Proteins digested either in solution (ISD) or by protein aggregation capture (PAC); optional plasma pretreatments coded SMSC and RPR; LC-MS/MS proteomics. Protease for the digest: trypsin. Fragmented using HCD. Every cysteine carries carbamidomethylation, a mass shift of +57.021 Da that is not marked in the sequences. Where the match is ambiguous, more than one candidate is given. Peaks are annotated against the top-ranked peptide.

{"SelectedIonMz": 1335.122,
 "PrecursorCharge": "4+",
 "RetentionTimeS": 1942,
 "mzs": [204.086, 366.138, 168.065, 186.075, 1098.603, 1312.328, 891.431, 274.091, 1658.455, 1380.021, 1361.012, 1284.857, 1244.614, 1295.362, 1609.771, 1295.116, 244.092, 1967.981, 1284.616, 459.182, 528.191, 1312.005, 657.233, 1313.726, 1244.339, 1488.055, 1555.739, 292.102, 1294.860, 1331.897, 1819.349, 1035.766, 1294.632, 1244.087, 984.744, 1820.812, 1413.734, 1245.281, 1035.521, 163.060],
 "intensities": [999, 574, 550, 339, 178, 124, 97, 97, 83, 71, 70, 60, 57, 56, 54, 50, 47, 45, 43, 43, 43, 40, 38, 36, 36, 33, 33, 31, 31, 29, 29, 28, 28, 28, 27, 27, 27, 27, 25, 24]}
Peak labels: -
Leading candidate: not identified